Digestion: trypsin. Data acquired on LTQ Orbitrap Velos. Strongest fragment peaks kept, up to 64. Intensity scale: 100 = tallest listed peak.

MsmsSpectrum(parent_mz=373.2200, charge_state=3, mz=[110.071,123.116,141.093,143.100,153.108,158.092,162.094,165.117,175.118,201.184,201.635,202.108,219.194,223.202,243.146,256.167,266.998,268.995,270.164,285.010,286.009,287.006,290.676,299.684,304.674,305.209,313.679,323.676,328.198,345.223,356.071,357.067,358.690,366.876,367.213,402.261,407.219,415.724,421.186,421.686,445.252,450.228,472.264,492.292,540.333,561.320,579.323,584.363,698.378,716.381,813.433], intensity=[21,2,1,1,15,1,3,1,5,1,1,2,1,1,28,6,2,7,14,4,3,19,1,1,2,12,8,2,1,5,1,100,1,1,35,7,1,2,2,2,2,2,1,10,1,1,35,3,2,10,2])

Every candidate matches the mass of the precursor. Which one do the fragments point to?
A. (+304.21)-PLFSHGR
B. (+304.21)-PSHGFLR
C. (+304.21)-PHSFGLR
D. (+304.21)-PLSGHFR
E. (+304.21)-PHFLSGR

C, (+304.21)-PHSFGLR. Matches among the b and y ions: 5 for A, 8 for B, 11 for C, 5 for D and 7 for E.

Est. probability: 99%
Ion assignments:
579.323 → y5
367.213 → prec-H2O+++
110.071 → Imm-H
270.164 → b2++
305.209 → whole tag
716.381 → y6
492.292 → y4
313.679 → b3++
402.261 → b1
345.223 → y3
175.118 → y1
415.724 → b5++
698.378 → y6-H2O
304.674 → b3-H2O++
158.092 → y1-NH3
561.320 → y5-H2O
328.198 → y3-NH3
472.264 → b6++
358.690 → y6++